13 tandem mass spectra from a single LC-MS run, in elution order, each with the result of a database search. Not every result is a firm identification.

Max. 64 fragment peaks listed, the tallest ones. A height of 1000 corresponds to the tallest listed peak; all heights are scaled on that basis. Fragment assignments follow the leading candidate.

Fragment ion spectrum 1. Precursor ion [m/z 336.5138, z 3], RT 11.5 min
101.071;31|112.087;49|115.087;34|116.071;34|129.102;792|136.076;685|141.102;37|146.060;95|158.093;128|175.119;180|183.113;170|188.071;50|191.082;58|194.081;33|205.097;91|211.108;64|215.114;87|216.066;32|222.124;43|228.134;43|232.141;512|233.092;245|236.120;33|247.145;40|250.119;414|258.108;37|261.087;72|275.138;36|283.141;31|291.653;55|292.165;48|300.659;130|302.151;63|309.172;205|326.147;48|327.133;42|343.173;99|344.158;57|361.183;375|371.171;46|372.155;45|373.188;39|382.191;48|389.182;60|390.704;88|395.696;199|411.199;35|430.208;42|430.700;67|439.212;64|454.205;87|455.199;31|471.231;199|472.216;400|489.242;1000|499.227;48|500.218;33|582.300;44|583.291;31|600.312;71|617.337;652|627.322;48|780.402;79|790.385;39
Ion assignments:
- 175.119: y1
- 232.141: y2
- 361.183: y3
- 489.242: y4
- 617.337: y5
- 309.172: y5 2+
- 780.402: y6
- 390.704: y6 2+
- 228.134: b2
- 158.093: y1-NH3
- 215.114: y2-NH3
- 343.173: y3-H2O
- 344.158: y3-NH3
- 471.231: y4-H2O
- 472.216: y4-NH3
- 236.120: y4-H2O 2+
- 600.312: y5-NH3
- 300.659: y5-NH3 2+
- 382.191: y6-NH3 2+
- 439.212: y7-NH3 2+
- 211.108: b2-NH3
- 373.188: b3-H2O
- 258.108: QE internal
- 292.165: YK internal
- 101.071: Q immonium
- 112.087: R-NH3 immonium
- 136.076: Y immonium
Assignment: LNYKQEGR
How sure: very high, 99%
Error: -0.0 ppm
Protein match: Semenogelin-2 (SEMG2, Q02383)
Measured neutral mass: 1006.520 Da
Peptide ends: one end was not made by the enzyme

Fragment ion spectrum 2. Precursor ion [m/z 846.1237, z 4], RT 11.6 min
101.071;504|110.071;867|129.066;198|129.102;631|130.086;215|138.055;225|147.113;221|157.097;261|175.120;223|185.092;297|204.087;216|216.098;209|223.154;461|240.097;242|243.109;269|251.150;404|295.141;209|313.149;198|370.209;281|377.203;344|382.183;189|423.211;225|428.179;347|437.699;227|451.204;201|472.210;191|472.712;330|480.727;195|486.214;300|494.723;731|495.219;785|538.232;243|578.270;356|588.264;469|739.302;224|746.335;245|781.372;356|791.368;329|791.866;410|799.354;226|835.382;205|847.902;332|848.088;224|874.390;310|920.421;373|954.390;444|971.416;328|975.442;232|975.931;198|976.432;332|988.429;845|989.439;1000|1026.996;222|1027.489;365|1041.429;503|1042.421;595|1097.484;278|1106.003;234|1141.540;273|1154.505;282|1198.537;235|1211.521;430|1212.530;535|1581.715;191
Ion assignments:
- 147.113: y1
- 377.203: y3
- 739.302: y6
- 954.390: y8
- 1041.429: y9
- 1154.505: y10
- 1211.521: y11
- 243.109: b3
- 451.204: b5
- 588.264: b6
- 746.335: b8
- 874.390: b9
- 437.699: b9 2+
- 988.429: b10
- 494.723: b10 2+
- 129.102: y1-H2O
- 130.086: y1-NH3
- 975.442: y19-NH3 2+
- 971.416: b10-NH3
- 486.214: b10-NH3 2+
- 423.211: a5
- 295.141: PSQ-H2O internal
- 313.149: PSQ internal
- 370.209: PSGK internal
- 428.179: PSQD internal
- 101.071: Q immonium
- 110.071: H immonium
- 989.439: b10 13C
- 1212.530: y11 13C
Assignment: GGQAHHGTQNPSQDQGNSPSGKGLSSQC[Carbamidomethyl]SN[Deamidated]TEK
How sure: moderate, 70%
Alternative assignments: GGQAHHGTQNPSQDQGNSPSGKGLSSQ[Deamidated]C[Carbamidomethyl]SNTEK [very low, 20%]
Same sequence; the site is what is uncertain.
Protein match: Semenogelin-2 (SEMG2, Q02383)
Measured neutral mass: 3380.466 Da

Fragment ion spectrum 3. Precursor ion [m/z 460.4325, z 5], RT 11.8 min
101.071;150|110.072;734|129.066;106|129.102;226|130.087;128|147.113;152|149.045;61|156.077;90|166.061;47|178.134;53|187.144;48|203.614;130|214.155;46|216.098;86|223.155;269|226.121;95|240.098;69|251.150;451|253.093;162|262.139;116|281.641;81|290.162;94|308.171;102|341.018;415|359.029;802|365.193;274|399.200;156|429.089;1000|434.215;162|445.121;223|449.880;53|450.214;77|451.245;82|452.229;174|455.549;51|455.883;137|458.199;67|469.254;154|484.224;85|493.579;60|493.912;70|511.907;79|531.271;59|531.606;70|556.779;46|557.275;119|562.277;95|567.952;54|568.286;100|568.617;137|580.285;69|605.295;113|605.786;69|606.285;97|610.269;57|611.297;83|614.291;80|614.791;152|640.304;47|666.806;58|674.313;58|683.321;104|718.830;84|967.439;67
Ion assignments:
- 147.113: y1
- 262.139: y2
- 399.200: y3
- 556.779: y9 2+
- 614.291: y10 2+
- 455.549: y11 3+
- 251.150: b2
- 308.171: b3
- 365.193: b4
- 452.229: b5
- 580.285: b6
- 129.102: y1-H2O
- 130.087: y1-NH3
- 674.313: y11-NH3 2+
- 290.162: b3-H2O
- 434.215: b5-H2O
- 562.277: b6-H2O
- 281.641: b6-H2O 2+
- 223.155: a2
- 458.199: EGRD internal
- 101.071: Q immonium
- 110.072: H immonium
Assignment: HLGGSQQLLHN[Deamidated]KQEGRDHDK
How sure: moderate, 70%
Alternative assignments: HLGGSQQLLHNKQ[Deamidated]EGRDHDK [very low, 20%]
Same sequence; the site is what is uncertain.
Protein match: Semenogelin-1 (SEMG1, P04279)
Measured neutral mass: 2297.126 Da

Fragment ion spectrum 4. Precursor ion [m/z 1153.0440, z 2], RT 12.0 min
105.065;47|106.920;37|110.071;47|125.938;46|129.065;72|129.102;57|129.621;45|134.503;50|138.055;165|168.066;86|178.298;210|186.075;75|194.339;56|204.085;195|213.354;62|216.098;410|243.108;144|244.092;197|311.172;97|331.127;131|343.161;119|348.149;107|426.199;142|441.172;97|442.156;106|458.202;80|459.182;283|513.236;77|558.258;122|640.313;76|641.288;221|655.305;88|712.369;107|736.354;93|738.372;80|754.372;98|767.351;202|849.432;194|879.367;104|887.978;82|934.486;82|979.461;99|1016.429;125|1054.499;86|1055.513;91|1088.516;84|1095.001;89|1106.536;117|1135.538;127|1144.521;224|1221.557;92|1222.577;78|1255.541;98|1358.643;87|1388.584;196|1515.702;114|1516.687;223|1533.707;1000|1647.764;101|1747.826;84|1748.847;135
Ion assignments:
- 712.369: y6
- 849.432: y7
- 1106.536: y9
- 1221.557: y10
- 1533.707: y13
- 767.351: y13 2+
- 1747.826: y15
- 216.098: b2
- 331.127: b3
- 459.182: b4
- 558.258: b5
- 129.102: y1-H2O
- 1088.516: y9-H2O
- 1515.702: y13-H2O
- 1516.687: y13-NH3
- 979.461: y17-NH3 2+
- 441.172: b4-H2O
- 442.156: b4-NH3
- 641.288: b6-H2O
- 754.372: b7-H2O
- 1144.521: precursor-NH3 2+
- 244.092: QN[Deamidated] internal
- 343.161: N[Deamidated]QV internal
- 110.071: H immonium
Assignment: SQN[Deamidated]QVTIPSQDQEHGHKENK
How sure: moderate, 80%
Alternative assignments: something unlisted [very low, 20%]
Measured neutral mass: 2304.073 Da

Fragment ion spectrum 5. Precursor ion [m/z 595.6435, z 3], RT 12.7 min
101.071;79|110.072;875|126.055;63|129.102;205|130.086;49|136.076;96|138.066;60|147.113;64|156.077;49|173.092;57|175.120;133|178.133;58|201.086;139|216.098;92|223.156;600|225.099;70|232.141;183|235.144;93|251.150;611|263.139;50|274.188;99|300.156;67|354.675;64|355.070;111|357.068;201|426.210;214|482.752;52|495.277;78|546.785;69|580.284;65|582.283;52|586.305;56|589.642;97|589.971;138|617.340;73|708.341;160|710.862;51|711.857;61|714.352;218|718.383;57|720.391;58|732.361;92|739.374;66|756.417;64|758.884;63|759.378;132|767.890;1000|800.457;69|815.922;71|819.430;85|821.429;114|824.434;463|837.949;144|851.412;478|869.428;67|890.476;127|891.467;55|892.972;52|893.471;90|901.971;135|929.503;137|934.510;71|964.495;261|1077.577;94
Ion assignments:
- 175.120: y1
- 232.141: y2
- 617.340: y5
- 714.352: y6
- 851.412: y7
- 426.210: y7 2+
- 964.495: y8
- 482.752: y8 2+
- 1077.577: y9
- 710.862: y12 2+
- 739.374: y13 2+
- 767.890: y14 2+
- 824.434: y15 2+
- 251.150: b2
- 580.284: b6
- 708.341: b7
- 354.675: b7 2+
- 821.429: b8
- 934.510: b9
- 758.884: y14-H2O 2+
- 759.378: y14-NH3 2+
- 815.922: y15-NH3 2+
- 223.156: a2
- 589.642: precursor-H2O 3+
- 589.971: precursor-NH3 3+
- 216.098: SQ internal
- 101.071: Q immonium
- 110.072: H immonium
Assignment: HLGGSQQLLHN[Ammonia-loss]KQEGR
How sure: moderate, 70%
Alternative assignments: something unlisted [very low, 30%]
Measured neutral mass: 1783.909 Da

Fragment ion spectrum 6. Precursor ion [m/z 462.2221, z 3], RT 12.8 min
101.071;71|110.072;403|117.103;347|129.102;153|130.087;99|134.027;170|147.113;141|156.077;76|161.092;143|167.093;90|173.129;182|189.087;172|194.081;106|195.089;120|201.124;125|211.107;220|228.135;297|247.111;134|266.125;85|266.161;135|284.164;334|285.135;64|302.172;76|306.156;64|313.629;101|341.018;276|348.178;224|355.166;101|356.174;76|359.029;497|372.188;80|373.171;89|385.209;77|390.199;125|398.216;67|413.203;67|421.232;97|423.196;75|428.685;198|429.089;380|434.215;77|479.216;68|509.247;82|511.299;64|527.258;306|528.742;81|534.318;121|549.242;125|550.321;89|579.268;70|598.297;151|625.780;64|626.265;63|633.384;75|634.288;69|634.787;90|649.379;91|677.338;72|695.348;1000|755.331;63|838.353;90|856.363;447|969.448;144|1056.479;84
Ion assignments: none
Assignment: no peptide assigned
Measured neutral mass: 1383.644 Da

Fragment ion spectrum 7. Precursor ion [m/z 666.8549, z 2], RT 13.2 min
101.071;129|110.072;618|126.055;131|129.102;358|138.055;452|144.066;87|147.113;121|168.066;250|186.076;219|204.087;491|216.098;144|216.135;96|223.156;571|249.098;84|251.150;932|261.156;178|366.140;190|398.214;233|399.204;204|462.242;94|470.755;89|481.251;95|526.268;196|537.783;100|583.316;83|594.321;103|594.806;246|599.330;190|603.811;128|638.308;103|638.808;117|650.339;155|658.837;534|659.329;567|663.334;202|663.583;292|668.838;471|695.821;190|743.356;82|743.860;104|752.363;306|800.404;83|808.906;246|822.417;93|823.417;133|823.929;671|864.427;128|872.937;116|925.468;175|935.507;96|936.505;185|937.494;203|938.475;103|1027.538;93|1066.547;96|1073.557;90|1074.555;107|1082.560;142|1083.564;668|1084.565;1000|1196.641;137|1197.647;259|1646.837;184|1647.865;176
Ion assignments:
- 147.113: y1
- 261.156: y2
- 398.214: y3
- 1082.560: y10
- 251.150: b2
- 822.417: b8
- 129.102: y1-H2O
- 223.156: a2
- 101.071: Q immonium
- 110.072: H immonium
Assignment: HLGGSQ[Deamidated]QLLHNK
How sure: very low, 35%
Alternative assignments: HLGGSQQ[Deamidated]LLHNK [very low, 35%]; something unlisted [very low, 30%]
Same sequence; the site is what is uncertain.
Measured neutral mass: 1331.695 Da

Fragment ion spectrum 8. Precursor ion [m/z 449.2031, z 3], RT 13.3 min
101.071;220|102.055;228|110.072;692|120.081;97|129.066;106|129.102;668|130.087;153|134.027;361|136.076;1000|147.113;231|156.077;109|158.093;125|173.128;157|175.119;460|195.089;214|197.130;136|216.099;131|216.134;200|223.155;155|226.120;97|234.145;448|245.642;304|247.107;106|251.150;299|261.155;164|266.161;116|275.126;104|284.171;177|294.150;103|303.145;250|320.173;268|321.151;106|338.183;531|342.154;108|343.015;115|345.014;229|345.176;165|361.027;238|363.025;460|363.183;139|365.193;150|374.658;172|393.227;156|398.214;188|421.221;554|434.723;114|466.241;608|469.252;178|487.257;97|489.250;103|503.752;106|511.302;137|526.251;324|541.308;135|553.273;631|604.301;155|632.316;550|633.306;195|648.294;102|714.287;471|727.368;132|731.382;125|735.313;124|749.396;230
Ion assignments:
- 175.119: y1
- 338.183: y2
- 466.241: y3
- 553.273: y4
- 320.173: b2
- 421.221: b3
- 633.306: b5
- 158.093: y1-NH3
- 303.145: b2-NH3
- 393.227: a3
- 101.071: Q immonium
- 136.076: Y immonium
Assignment: YRTPN[Deamidated]C[Carbamidomethyl]SQYR
How sure: moderate, 75%
Alternative assignments: YRTPNC[Carbamidomethyl]SQ[Deamidated]YR [very low, 20%]
Same sequence; the site is what is uncertain.
Protein match: Serine protease inhibitor Kazal-type 2 (SPINK2, P20155)
Measured neutral mass: 1344.587 Da

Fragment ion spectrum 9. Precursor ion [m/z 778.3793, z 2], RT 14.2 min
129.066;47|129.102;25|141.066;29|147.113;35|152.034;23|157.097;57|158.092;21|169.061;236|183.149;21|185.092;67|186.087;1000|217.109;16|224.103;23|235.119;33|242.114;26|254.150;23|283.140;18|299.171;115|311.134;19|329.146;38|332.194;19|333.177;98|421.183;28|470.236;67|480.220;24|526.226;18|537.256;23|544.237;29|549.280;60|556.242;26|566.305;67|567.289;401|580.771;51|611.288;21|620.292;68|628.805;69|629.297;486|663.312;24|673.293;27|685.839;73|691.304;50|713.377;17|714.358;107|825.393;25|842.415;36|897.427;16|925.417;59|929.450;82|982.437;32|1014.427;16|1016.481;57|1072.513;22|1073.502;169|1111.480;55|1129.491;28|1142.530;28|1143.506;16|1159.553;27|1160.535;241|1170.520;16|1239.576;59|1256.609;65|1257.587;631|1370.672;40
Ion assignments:
- 147.113: y1
- 333.177: y3
- 470.236: y4
- 567.289: y5
- 714.358: y6
- 929.450: y8
- 1016.481: y9
- 1073.502: y10
- 537.256: y10 2+
- 1160.535: y11
- 580.771: y11 2+
- 1257.587: y12
- 629.297: y12 2+
- 1370.672: y13
- 685.839: y13 2+
- 186.087: b2
- 299.171: b3
- 129.102: y1-H2O
- 825.393: y7-NH3
- 1142.530: y11-H2O
- 1143.506: y11-NH3
- 1239.576: y12-H2O
- 620.292: y12-H2O 2+
- 169.061: b2-NH3
- 158.092: a2
- 157.097: PS-CO internal
- 185.092: PS internal
- 224.103: PSG-H2O internal
- 235.119: PH internal
- 242.114: PSG internal
- 329.146: PSGS internal
- 421.183: PHGQ[Deamidated] internal
- 544.237: PSGSSQ internal
Assignment: GQLPSGSSQFPHGQ[Deamidated]K
How sure: high, 95%
Error: +0.9 ppm
Protein match: Semenogelin-2 (SEMG2, Q02383)
Measured neutral mass: 1554.744 Da

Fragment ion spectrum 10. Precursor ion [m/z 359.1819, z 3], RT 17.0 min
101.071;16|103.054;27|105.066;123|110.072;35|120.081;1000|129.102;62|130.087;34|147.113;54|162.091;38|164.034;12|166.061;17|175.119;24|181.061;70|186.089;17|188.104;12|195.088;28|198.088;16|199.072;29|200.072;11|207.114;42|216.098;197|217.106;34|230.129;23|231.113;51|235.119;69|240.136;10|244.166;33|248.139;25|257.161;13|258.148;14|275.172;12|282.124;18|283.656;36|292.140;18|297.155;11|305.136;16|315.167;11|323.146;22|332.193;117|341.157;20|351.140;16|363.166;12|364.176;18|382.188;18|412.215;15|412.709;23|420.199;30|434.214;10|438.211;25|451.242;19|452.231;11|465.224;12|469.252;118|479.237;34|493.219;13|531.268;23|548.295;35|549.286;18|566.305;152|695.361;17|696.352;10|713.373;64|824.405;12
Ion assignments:
- 147.113: y1
- 275.172: y2
- 332.193: y3
- 469.252: y4
- 566.305: y5
- 283.656: y5 2+
- 713.373: y6
- 363.166: b3
- 129.102: y1-H2O
- 130.087: y1-NH3
- 257.161: y2-H2O
- 258.148: y2-NH3
- 315.167: y3-NH3
- 451.242: y4-H2O
- 696.352: y6-NH3
- 824.405: y7-NH3
- 412.709: y7-NH3 2+
- 207.114: a2
- 186.089: GQ internal
- 188.104: SQ-CO internal
- 195.088: HG internal
- 198.088: SQ-H2O internal
- 216.098: SQ internal
- 235.119: PH internal
- 292.140: PHG internal
- 323.146: HGQ internal
- 382.188: FPH internal
- 420.199: PHGQ internal
- 101.071: Q immonium
- 110.072: H immonium
- 120.081: F immonium
Assignment: FSQFPHGQK
How sure: very high, 99%
Error: -0.7 ppm
Protein match: Semenogelin-1 (SEMG1, P04279)
Measured neutral mass: 1074.524 Da
Peptide ends: one end was not made by the enzyme

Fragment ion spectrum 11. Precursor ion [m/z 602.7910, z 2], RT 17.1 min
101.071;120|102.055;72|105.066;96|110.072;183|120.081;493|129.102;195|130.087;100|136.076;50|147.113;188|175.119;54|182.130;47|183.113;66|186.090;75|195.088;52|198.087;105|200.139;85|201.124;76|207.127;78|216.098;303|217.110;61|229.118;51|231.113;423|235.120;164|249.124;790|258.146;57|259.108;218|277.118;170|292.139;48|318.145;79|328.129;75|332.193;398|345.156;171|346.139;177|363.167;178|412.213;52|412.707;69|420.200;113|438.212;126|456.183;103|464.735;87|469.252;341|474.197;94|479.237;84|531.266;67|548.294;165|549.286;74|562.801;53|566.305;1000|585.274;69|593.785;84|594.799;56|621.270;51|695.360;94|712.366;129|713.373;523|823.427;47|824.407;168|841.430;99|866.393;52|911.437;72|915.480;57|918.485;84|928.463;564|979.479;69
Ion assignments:
- 147.113: y1
- 332.193: y3
- 469.252: y4
- 566.305: y5
- 713.373: y6
- 841.430: y7
- 928.463: y8
- 464.735: y8 2+
- 277.118: b2
- 129.102: y1-H2O
- 130.087: y1-NH3
- 258.146: y2-NH3
- 824.407: y7-NH3
- 412.707: y7-NH3 2+
- 911.437: y8-NH3
- 259.108: b2-H2O
- 346.139: b3-H2O
- 474.197: b4-H2O
- 621.270: b5-H2O
- 102.055: a1
- 249.124: a2
- 593.785: precursor-H2O 2+
- 195.088: HG internal
- 198.087: SQ-H2O internal
- 216.098: SQ internal
- 235.120: PH internal
- 292.139: PHG internal
- 345.156: FSQ-H2O internal
- 363.167: FSQ internal
- 420.200: PHGQ internal
- 101.071: Q immonium
- 110.072: H immonium
- 120.081: F immonium
Assignment: EFSQFPHGQK
How sure: very high, 99%
Error: +0.1 ppm
Protein match: Semenogelin-1 (SEMG1, P04279)
Measured neutral mass: 1203.567 Da
Peptide ends: one end was not made by the enzyme

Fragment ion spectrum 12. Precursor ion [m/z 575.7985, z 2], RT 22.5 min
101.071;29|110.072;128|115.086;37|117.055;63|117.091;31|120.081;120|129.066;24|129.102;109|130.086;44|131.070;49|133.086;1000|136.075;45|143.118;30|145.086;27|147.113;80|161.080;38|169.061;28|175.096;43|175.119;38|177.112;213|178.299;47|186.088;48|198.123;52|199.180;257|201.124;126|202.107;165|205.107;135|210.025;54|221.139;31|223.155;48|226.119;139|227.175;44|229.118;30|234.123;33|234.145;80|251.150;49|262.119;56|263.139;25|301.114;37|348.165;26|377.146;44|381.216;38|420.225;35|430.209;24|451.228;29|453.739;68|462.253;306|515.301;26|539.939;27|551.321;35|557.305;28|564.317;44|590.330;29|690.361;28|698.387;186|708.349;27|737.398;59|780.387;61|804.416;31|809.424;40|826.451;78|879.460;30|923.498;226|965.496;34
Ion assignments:
- 147.113: y1
- 234.145: y2
- 420.225: y3
- 590.330: y5
- 737.398: y6
- 186.088: b2
- 301.114: b3
- 129.102: y1-H2O
- 130.086: y1-NH3
- 515.301: y4-H2O
- 169.061: b2-NH3
- 101.071: Q immonium
- 120.081: F immonium
Assignment: GQDLFGIWSK
How sure: high, 90%
Error: +0.5 ppm
Protein match: Prostatic acid phosphatase (ACP3, P15309)
Measured neutral mass: 1149.582 Da
Peptide ends: one end was not made by the enzyme

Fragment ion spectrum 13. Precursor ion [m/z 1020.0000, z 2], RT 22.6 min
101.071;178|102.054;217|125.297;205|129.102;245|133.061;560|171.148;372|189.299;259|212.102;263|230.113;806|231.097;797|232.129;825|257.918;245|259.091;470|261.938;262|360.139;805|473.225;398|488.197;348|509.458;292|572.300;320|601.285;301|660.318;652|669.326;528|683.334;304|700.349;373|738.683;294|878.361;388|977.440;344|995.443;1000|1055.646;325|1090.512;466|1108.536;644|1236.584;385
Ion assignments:
- 133.061: y1
- 232.129: y2
- 230.113: b2
- 995.443: b10
- 1108.536: b11
- 1236.584: b12
- 212.102: b2-H2O
- 878.361: b9-H2O
- 977.440: b10-H2O
- 1090.512: b11-H2O
- 231.097: TE internal
- 259.091: EE internal
- 360.139: TEE internal
- 473.225: TEEL internal
- 488.197: QTEE internal
- 101.071: Q immonium
- 102.054: E immonium
Assignment: TQGGSQSSYVLQTEELVVN
How sure: high, 90%
Error: -0.0 ppm
Protein match: Semenogelin-2 (SEMG2, Q02383)
Measured neutral mass: 2037.985 Da
Peptide ends: one end was not made by the enzyme

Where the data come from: The sample analysed here came from Homo sapiens. The study assesses protamine isoforms and post-translational modifications in human sperm to find how they differ in infertile men with reduced sperm motility or low sperm count. Sperm from fertile normozoospermic men, infertile asthenozoospermic men and infertile oligoasthenoteratozoospermic men were analysed by top-down and bottom-up LC-MS. These bottom-up runs digest gel-isolated protamine bands with trypsin, chymotrypsin or elastase. Hypotonic sperm lysis, reduction/alkylation, HCl acid extraction and TCA precipitation of protamines; SDS-PAGE protamine 1/2 bands digested with trypsin, chymotrypsin or elastase; nanoLC C18 30 min gradient, Orbitrap Fusion Lumos data-dependent MS/MS. Conditions of this sample: material: sperm; extract: acid-extracted protamines, gel bands of protamine 1 and 2. Protease used: trypsin. Instrument = Orbitrap Fusion Lumos.